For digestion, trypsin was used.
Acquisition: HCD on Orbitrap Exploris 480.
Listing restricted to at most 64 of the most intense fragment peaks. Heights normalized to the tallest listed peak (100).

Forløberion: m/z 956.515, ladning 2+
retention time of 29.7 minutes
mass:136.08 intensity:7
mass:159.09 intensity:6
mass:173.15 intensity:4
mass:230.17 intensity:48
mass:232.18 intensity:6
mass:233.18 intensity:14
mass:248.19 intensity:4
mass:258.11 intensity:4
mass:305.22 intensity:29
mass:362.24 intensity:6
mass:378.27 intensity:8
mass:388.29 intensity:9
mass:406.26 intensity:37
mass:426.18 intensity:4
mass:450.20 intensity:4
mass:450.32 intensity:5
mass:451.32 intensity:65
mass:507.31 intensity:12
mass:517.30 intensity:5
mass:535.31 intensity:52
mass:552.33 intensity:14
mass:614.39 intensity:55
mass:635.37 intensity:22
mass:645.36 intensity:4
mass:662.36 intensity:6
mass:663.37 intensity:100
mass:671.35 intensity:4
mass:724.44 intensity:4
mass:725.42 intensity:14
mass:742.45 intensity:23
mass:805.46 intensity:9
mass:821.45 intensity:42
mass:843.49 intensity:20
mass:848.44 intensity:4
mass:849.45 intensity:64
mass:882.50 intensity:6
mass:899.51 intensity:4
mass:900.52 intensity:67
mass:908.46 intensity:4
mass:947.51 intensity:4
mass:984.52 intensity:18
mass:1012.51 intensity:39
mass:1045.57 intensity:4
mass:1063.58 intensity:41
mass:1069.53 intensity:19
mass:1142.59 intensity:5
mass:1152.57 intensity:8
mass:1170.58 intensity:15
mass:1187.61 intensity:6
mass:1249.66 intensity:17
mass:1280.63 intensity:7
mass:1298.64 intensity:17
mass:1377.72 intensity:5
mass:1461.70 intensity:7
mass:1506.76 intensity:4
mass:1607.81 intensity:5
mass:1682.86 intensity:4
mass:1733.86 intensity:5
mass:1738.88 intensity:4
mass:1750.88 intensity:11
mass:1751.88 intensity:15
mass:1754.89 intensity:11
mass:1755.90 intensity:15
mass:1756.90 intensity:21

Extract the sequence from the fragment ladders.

The precursor is at m/z 956.515, its charge is 2+, and its neutral mass is 1911.015 Da.

y series read C-terminus first; origin at water plus a proton (19.018):
y1 451.32: +432.30 = K(+304.21)
y2 614.39: +163.07 = Y
y3 742.45: +128.06 = Q
y4 843.49: +101.04 = T
y5 900.52: +57.03 = G
y6 1063.58: +163.06 = Y
y7 1249.66: +186.08 = W
y8 1377.72: +128.06 = Q
y9 1506.76: +129.04 = E
MH+ minus the last y ion: 405.26 = T with the terminal +304.21

With a proton (1.007) as the starting point, the b ladder from the N-terminus reads:
b1 406.26: +405.25 = T with the terminal +304.21
b2 535.31: +129.05 = E
b3 663.37: +128.06 = Q
b4 849.45: +186.08 = W
b5 1012.51: +163.06 = Y
b6 1069.53: +57.02 = G
b7 1170.58: +101.05 = T
b8 1298.64: +128.06 = Q
b9 1461.70: +163.06 = Y
From the last b ion to the whole peptide (MH+ - H2O): 432.31 = K(+304.21)

Match = [TMTpro]-TEQWYGTQYK[TMTpro], mass (calc.) = 1911.002 Da.

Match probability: 0.99
Peak labels:
mz,ion
136.08,Imm-Y
159.09,Imm-W
258.11,int(EQ)
305.22,intact tag
378.27,a1
406.26,b1
450.20,int(YGTQ)
451.32,y1
507.31,a2
517.30,b2-H2O
535.31,b2
614.39,y2
635.37,a3
645.36,b3-H2O
663.37,b3
724.44,y3-H2O
725.42,y3-NH3
742.45,y3
821.45,a4
843.49,y4
849.45,b4
882.50,y5-H2O
900.52,y5
947.51,precursor-H2O++
984.52,a5
1012.51,b5
1045.57,y6-H2O
1063.58,y6
1069.53,b6
1142.59,a7
1152.57,b7-H2O
1170.58,b7
1249.66,y7
1280.63,b8-H2O
1298.64,b8
1377.72,y8
1461.70,b9
1506.76,y9